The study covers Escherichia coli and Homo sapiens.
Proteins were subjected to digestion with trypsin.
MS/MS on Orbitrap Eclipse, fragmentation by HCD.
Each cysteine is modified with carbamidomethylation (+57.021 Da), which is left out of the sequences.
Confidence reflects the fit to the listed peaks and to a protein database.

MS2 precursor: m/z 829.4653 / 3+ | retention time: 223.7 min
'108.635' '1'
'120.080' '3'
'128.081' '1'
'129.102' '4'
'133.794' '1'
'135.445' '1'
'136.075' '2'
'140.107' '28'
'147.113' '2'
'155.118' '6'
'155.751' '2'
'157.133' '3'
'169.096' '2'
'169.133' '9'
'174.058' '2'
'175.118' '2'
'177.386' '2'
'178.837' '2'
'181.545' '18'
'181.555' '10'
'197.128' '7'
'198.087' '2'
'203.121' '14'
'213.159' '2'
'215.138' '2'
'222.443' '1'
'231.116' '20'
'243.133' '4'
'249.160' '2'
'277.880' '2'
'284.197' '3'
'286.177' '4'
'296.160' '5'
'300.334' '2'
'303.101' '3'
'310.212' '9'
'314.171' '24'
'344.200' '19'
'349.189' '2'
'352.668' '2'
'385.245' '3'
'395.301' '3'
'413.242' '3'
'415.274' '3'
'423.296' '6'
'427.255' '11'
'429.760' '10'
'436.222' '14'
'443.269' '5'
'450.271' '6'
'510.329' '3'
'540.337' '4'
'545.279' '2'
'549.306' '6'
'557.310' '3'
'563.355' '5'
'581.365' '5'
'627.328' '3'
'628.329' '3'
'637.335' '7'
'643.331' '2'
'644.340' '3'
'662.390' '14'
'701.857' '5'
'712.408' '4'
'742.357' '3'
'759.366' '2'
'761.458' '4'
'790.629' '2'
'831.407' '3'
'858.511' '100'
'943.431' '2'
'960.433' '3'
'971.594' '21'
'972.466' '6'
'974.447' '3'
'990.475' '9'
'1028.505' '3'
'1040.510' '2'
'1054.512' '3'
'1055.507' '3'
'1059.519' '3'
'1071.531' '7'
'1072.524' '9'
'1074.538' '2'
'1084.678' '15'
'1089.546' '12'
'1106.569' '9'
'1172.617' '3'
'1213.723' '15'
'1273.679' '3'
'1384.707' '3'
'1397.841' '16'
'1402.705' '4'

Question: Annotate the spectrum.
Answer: 129.102: y1-H2O, 147.113: y1, 169.133: int(PV-CO), 197.128: int(PV), 203.121: a2, 213.159: int(LV), 215.138: int(EL-CO), 231.116: b2, 243.133: int(EL), 284.197: int(VK[+56.0262]), 286.177: int(K[+56.0262]E-CO), 296.160: int(K[+56.0262]E-H2O), 310.212: int(LPV), 314.171: int(K[+56.0262]E), 344.200: b3, 349.189: y3, 385.245: int(TVK[+56.0262]), 413.242: int(VK[+56.0262]E), 415.274: a4, 423.296: int(LLPV), 427.255: int(K[+56.0262]EL), 429.760: y8²⁺, 436.222: y4, 443.269: b4, 510.329: int(PVLIS), 540.337: int(K[+56.0262]ELL), 549.306: y5, 557.310: b5, 581.365: int(PVLISA), 628.329: b11-H2O²⁺, 637.335: b11²⁺, 644.340: b6, 662.390: y6, 701.857: b12²⁺, 761.458: y7, 858.511: y8, 971.594: y9, 972.466: b9-H2O, 990.475: b9, 1071.531: b10-H2O, 1072.524: b10-NH3, 1084.678: y10, 1089.546: b10, 1213.723: y11, 1384.707: b12-H2O, 1397.841: y12, 1402.705: b12

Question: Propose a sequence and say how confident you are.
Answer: {"VMLVNSMNTVK[+56.0262]ELLPVLISAMK": 0.90}

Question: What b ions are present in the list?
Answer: b2, b3, b4, b5, b6, b9, b10, b11 and b12.

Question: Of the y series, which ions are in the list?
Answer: y1, y3, y4, y5, y6, y7, y8, y9, y10, y11 and y12.

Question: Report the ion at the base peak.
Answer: m/z 858.511: y8, the last 8 residues (PVLISAMK), charge 1+.